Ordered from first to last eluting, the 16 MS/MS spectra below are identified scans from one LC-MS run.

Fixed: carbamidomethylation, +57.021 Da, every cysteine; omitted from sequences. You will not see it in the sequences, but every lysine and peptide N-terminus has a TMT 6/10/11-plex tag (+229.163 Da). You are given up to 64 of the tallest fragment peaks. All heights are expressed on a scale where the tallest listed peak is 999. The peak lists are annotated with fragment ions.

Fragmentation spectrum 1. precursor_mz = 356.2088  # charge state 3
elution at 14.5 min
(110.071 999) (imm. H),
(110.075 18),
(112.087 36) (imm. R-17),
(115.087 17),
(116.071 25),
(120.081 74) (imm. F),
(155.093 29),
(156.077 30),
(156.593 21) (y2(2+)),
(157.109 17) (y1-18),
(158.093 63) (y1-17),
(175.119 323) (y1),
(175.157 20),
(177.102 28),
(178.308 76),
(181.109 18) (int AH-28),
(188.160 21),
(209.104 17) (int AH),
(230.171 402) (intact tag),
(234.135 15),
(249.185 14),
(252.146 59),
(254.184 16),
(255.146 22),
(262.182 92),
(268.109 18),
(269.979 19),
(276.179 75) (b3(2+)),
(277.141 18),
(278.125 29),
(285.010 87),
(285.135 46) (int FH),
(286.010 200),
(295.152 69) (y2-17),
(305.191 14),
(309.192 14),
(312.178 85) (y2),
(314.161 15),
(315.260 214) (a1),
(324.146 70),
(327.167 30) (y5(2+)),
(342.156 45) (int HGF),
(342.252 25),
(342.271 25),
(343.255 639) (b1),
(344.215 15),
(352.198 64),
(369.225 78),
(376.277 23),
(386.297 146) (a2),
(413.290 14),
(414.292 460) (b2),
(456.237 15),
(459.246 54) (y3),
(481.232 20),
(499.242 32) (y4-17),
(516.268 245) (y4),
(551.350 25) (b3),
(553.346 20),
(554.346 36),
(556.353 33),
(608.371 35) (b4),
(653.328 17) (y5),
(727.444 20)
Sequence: LAHGFHR 99%

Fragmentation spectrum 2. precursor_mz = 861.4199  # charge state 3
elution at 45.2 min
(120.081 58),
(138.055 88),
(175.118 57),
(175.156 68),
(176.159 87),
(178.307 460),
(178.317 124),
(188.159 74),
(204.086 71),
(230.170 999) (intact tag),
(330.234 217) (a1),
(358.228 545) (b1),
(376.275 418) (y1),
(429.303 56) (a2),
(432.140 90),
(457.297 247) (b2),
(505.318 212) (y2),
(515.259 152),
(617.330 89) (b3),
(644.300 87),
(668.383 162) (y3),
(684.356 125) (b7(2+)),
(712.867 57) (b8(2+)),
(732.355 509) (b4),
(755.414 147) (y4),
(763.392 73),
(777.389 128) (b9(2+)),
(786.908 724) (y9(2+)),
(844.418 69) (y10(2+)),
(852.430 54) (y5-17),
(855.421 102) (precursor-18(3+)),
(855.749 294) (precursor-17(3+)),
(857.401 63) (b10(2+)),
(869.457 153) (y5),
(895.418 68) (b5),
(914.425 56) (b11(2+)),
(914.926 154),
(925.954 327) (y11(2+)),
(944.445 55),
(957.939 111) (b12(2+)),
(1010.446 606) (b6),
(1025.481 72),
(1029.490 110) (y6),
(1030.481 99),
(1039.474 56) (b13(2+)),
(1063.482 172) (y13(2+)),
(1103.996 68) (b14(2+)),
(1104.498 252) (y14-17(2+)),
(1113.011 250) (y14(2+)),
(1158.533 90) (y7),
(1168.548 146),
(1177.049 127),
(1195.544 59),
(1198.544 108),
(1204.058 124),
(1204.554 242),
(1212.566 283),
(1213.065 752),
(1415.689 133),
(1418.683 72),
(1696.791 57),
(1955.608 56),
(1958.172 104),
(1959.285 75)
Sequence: QVCDYDKGECNSYEK 99%

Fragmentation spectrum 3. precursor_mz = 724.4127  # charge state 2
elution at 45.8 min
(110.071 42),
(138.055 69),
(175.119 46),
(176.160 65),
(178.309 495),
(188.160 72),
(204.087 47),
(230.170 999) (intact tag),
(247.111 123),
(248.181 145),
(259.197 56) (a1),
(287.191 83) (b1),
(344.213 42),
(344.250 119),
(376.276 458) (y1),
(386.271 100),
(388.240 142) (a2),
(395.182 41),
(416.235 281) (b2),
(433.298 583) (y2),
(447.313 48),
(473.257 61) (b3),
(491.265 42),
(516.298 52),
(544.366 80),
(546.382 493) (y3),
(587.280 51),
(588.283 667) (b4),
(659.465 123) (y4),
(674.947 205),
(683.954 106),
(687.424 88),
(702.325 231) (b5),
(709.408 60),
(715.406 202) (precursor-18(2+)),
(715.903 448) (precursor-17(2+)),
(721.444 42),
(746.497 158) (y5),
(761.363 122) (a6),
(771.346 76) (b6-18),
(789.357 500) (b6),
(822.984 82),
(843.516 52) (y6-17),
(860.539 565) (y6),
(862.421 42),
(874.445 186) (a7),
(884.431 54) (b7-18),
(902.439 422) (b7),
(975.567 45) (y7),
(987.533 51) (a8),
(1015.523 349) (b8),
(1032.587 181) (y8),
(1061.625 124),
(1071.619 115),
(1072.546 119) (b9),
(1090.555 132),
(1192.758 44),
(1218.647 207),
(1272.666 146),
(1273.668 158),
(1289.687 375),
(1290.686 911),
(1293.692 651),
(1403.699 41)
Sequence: GEGDNSILGK 99%

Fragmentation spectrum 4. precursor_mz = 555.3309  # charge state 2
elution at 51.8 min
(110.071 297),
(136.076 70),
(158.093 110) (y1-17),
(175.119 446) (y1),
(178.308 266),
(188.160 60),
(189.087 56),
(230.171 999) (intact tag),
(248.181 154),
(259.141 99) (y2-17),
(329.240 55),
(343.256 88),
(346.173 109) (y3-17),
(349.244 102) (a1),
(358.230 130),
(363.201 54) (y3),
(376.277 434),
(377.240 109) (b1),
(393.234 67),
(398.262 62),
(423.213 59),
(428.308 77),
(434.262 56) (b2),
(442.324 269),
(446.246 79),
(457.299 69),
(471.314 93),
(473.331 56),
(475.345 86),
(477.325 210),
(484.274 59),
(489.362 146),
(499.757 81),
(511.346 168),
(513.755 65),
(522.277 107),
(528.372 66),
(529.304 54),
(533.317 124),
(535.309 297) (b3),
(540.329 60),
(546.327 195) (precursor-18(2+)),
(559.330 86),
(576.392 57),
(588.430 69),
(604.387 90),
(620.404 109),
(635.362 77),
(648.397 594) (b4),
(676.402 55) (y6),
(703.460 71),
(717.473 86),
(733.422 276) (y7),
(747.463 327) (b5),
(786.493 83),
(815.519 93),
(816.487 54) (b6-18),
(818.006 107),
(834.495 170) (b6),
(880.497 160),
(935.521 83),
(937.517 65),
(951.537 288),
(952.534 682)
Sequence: FGTIVSTR 99%

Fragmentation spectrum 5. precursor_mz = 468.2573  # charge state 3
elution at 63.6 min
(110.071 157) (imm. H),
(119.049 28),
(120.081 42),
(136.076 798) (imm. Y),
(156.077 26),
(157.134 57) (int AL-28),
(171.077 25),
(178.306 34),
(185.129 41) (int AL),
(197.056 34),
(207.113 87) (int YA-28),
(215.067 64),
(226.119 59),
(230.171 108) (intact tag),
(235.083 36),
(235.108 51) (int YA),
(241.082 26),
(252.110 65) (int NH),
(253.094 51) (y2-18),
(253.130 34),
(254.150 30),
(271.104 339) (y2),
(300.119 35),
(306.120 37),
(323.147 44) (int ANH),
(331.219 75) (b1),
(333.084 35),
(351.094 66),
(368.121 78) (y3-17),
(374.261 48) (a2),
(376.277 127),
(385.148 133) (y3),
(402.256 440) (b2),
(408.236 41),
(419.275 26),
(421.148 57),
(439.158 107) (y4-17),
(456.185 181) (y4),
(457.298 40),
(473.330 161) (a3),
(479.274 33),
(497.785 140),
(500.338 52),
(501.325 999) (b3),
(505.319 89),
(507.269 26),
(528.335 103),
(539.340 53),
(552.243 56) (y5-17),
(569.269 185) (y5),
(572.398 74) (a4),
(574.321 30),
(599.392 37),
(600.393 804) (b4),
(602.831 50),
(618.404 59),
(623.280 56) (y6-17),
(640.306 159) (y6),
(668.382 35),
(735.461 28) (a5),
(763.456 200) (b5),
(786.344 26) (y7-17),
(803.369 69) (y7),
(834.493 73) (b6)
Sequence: TAVVYALANHD 99%

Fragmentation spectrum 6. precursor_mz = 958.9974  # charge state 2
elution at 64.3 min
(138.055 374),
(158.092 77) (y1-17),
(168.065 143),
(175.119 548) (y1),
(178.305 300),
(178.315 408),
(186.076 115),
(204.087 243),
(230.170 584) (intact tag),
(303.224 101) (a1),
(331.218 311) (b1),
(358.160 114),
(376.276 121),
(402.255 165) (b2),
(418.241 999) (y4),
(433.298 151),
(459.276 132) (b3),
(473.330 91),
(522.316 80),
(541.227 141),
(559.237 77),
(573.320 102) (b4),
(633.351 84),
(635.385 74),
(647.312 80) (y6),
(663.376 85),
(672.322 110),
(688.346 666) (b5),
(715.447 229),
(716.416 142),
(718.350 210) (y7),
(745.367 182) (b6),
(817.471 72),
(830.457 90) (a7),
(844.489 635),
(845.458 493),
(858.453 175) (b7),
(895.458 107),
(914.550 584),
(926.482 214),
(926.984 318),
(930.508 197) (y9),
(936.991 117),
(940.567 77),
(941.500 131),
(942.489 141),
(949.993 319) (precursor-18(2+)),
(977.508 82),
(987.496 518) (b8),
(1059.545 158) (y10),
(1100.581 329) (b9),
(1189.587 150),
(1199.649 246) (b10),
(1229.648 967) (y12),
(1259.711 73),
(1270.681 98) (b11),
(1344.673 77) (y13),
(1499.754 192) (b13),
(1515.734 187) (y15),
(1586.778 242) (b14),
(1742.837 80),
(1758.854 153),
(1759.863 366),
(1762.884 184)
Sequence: TAGNDGLELVANDSGVR 99%

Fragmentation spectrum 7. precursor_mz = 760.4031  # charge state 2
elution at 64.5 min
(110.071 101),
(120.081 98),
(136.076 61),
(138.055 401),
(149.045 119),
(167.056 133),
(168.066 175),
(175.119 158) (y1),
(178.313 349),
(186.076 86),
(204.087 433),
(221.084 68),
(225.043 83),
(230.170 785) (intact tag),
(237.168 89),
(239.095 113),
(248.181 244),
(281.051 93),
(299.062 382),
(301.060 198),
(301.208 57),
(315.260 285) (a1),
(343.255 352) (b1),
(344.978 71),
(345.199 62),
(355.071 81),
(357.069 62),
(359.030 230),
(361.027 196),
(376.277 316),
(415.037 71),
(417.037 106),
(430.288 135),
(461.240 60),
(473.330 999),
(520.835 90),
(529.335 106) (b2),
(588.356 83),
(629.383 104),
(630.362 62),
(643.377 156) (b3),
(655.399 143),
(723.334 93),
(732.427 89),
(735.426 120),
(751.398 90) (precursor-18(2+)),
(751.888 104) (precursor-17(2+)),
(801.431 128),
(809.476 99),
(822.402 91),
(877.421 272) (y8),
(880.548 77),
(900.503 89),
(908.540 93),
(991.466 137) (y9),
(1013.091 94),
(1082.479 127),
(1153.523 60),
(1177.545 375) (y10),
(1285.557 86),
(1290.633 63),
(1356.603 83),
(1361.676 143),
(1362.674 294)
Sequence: IWNPSTGSCLR 90%

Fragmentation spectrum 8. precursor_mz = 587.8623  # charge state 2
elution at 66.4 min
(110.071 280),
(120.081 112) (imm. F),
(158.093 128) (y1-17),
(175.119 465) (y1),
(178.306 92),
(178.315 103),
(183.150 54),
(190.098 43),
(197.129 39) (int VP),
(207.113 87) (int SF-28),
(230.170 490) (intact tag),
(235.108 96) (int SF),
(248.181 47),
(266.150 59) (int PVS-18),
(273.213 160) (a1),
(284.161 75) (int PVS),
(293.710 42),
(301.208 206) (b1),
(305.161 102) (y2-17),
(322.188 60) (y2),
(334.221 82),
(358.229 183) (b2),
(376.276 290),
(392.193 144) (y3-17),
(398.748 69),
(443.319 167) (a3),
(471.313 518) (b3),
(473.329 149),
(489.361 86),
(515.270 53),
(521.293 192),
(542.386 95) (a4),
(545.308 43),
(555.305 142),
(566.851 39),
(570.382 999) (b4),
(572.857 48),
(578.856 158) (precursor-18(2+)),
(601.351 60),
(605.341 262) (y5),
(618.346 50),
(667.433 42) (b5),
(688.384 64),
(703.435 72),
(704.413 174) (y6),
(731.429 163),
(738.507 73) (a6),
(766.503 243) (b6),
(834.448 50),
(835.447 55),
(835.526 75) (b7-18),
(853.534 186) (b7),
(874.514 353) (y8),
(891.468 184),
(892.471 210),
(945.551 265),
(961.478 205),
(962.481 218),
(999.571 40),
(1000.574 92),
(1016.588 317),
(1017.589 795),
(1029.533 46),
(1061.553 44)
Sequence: AGIVPVSFR 99%
Looks chimeric with: YGAPLHGGFGVGLER [z=3] - b3 = 521.293, b4 = 618.346, b5 = 731.429, y8 = 834.448, y9 = 891.468

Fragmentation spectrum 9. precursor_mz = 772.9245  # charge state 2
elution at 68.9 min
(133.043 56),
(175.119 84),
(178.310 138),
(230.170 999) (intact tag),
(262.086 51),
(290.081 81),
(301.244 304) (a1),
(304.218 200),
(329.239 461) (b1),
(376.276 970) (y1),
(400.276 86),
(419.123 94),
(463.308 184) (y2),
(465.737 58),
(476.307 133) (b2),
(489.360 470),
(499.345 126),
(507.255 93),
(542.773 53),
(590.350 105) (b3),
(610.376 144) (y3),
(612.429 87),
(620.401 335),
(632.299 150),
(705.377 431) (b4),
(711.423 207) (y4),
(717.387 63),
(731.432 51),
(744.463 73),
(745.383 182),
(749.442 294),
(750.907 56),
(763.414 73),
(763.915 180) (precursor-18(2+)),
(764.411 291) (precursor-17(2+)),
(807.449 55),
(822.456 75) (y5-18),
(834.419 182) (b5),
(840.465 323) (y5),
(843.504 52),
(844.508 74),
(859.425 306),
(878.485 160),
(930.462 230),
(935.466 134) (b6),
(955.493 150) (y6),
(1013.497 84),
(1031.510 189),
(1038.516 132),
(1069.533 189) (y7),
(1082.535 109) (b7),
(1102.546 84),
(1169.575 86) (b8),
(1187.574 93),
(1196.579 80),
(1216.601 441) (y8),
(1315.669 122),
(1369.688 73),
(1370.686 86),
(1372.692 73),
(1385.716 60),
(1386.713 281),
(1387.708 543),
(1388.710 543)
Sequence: VFNDETFSK 99%

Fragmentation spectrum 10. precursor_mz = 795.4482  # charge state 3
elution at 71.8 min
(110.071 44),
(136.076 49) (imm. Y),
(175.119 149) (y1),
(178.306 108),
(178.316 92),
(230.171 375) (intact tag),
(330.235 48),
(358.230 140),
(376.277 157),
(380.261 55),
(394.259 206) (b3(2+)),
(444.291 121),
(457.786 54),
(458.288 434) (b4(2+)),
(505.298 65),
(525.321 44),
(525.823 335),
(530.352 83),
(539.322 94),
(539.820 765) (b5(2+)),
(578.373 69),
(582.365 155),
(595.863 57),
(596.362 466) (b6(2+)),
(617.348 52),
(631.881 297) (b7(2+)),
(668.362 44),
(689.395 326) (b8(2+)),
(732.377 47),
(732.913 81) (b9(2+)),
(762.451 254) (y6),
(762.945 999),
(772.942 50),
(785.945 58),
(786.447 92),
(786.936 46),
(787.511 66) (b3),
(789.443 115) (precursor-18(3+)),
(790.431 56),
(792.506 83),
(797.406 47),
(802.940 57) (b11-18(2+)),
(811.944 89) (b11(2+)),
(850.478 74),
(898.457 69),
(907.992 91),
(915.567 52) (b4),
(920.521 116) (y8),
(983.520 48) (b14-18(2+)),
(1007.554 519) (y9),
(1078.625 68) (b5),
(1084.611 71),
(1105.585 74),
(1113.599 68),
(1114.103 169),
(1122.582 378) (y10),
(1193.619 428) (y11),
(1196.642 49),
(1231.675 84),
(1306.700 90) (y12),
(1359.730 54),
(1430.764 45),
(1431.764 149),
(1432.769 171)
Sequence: KAEQYLADSGTPYTIIR 99%
Looks chimeric with: QFYETLTTK [z=2] - y1 = 376.277, b2 = 505.298, y3 = 578.373, b3 = 668.362, y5 = 792.506, b4 = 797.406, b5 = 898.457, y7 = 1084.611, y8 = 1231.675

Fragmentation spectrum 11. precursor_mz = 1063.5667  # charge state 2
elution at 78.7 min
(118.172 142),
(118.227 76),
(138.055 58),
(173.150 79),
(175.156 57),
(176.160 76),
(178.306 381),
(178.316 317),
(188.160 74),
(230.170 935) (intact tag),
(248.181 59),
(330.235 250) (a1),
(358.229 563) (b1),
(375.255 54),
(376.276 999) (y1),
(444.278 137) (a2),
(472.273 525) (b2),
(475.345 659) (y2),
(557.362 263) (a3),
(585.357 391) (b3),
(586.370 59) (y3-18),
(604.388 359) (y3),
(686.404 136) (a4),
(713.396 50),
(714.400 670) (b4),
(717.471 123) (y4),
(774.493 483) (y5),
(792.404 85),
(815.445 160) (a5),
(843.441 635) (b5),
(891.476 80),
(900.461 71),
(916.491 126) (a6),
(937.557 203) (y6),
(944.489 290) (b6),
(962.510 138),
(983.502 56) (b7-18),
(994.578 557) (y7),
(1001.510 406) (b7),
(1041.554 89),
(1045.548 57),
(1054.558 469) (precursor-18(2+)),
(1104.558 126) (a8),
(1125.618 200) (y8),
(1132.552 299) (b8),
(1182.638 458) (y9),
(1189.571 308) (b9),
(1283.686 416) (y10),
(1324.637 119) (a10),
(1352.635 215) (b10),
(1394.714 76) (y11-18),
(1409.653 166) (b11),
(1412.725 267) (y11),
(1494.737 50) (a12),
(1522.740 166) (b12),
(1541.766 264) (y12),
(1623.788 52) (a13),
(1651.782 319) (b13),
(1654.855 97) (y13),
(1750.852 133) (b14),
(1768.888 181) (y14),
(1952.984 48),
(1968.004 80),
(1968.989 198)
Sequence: QNLEETGMGYGLEVK 99%

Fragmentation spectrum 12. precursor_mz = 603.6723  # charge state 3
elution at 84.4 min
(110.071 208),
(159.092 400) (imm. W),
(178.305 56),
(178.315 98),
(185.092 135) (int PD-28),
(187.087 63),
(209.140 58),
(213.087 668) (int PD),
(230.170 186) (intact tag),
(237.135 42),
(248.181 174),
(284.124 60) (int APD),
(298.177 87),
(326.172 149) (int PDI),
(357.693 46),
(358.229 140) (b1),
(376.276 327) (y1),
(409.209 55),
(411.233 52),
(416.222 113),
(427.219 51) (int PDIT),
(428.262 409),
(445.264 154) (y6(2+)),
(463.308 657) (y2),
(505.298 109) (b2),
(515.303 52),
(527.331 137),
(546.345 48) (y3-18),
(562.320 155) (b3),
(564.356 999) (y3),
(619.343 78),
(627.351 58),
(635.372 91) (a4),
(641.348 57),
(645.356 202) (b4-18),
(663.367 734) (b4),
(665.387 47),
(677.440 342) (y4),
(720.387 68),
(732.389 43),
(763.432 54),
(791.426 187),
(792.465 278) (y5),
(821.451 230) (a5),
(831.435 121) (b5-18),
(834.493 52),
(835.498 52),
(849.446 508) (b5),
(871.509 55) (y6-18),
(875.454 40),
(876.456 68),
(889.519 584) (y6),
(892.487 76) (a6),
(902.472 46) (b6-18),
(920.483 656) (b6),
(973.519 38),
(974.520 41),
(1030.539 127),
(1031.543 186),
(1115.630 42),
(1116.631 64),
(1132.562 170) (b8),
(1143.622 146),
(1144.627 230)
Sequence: QFGTWAPDITSK 99%

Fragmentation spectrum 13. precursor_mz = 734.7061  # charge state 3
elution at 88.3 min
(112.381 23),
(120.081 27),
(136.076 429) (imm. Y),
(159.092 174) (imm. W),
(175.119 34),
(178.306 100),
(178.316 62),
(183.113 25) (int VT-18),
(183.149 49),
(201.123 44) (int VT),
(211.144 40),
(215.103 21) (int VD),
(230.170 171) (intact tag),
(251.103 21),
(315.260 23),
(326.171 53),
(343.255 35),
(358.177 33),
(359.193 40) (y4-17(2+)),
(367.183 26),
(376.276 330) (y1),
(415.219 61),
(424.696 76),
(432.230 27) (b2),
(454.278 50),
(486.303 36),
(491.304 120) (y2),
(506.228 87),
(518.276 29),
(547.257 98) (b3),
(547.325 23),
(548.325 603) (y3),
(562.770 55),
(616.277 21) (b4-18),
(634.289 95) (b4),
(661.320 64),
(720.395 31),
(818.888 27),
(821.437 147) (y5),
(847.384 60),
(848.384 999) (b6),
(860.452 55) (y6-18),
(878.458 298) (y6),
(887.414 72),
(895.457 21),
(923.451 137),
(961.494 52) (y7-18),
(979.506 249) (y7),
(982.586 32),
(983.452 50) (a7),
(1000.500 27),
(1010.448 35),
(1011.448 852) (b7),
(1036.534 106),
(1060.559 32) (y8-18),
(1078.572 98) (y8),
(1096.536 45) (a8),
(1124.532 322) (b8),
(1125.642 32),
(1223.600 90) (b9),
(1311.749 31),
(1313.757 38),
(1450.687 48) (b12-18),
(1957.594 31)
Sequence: SDDSVDYIVTGSWGDK 99%

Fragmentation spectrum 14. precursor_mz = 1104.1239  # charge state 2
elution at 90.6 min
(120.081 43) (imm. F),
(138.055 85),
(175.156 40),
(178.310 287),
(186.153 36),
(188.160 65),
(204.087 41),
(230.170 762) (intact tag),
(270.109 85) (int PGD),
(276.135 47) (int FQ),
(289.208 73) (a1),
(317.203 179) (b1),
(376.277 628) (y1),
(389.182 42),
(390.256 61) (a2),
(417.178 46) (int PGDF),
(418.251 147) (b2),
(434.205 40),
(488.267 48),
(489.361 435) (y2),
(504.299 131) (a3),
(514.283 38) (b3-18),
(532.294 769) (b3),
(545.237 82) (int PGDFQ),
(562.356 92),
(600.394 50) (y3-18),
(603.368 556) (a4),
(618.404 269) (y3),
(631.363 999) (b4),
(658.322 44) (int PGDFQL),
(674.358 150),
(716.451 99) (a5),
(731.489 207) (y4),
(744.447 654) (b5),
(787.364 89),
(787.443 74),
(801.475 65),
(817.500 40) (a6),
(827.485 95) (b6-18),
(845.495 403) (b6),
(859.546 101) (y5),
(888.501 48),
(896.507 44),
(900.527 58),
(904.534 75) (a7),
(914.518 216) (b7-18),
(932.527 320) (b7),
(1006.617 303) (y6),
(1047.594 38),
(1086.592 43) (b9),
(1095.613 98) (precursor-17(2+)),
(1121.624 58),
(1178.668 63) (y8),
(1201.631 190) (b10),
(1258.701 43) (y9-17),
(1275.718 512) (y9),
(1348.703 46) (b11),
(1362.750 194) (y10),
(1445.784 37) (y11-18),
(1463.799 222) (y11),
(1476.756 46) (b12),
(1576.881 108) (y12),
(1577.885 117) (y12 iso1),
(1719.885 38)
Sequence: STNVITSPGDFQLELK 99%

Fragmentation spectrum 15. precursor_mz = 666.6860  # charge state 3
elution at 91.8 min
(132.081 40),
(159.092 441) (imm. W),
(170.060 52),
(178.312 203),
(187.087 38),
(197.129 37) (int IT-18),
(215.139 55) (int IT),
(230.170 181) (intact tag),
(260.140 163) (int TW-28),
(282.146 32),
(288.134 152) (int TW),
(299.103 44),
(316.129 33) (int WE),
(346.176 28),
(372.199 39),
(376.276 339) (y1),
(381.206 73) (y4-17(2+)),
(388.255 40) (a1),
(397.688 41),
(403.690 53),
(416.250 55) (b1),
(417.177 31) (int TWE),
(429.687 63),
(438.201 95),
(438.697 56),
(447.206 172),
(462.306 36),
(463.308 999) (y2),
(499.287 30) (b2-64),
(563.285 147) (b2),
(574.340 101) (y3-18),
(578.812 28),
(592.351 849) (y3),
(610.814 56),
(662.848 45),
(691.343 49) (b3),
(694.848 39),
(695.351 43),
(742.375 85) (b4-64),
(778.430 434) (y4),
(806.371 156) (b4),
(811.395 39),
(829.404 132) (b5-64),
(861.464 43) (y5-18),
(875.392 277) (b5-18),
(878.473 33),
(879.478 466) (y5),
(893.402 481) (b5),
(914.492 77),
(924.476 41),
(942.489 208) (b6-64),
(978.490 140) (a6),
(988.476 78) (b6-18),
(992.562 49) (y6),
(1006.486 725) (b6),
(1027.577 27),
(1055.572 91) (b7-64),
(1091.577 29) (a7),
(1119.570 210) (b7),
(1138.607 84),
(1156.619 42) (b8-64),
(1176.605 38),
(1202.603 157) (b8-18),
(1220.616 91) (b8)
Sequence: WM(+15.99)QDSLITWESK 99%

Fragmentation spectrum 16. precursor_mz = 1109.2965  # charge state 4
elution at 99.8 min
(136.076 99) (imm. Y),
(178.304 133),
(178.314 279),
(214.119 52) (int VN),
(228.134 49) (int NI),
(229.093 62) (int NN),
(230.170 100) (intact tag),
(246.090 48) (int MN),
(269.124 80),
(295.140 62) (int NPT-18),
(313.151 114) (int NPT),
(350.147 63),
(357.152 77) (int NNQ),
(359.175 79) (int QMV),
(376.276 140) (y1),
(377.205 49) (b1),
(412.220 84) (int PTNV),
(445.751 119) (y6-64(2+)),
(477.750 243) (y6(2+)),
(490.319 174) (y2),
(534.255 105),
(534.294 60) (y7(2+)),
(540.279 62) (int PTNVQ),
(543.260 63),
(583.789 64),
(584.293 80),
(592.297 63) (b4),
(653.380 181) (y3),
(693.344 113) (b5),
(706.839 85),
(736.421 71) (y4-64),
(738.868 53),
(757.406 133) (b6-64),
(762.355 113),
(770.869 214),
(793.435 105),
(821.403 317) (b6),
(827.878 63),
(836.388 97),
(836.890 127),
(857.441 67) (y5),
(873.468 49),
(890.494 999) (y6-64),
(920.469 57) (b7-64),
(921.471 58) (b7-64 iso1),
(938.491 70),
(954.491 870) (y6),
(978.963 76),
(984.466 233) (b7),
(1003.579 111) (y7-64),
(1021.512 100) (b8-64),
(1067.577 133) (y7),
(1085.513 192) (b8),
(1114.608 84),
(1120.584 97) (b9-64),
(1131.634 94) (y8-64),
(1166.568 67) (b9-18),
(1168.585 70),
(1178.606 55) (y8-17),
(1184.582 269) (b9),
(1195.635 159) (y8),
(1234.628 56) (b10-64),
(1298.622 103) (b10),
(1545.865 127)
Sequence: M(+15.99)GGTTQYTVNNQMVNATLMNIADNPTNVQLPGM(+15.99)YNK 90%

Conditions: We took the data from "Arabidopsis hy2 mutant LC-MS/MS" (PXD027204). The sample was prepared from Arabidopsis thaliana. Conditions of this sample: strain: Col-4; material: seedlings; genotype: wild type; medium: half-strength Murashige and Skoog, 1% sucrose, agar; fraction: 5. Digestion enzyme: trypsin. Setup: Orbitrap Fusion Lumos, HCD.